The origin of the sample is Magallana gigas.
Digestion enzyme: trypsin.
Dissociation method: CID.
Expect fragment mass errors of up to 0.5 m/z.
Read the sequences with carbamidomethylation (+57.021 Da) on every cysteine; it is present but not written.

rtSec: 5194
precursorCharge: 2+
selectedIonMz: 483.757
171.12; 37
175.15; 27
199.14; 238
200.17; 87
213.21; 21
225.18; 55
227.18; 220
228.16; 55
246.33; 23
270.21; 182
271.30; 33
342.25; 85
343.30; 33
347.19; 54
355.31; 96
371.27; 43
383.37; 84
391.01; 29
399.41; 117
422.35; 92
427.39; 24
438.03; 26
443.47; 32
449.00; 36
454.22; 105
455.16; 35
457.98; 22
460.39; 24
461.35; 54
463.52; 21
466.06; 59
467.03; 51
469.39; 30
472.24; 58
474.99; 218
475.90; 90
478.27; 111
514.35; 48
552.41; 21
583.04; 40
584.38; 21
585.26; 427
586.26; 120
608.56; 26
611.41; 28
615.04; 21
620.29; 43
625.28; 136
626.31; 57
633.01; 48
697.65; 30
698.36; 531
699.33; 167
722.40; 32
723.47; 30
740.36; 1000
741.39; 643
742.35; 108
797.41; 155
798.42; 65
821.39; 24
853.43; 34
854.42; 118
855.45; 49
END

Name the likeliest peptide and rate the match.
IIDFMTAR
Reliability: 99%

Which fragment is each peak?
- 740.36: y6+
- 199.14: a2+
- 227.18: b2+
- 474.99: prec-H2O++
- 625.28: y5+
- 478.27: y4+
- 342.25: b3+
- 626.31: y5+ isotope
- 347.19: y3+
- 620.29: b5+
- 853.43: y7+
- 722.40: y6-H2O+
- 175.15: y1+

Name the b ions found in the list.
b2, b3 and b5.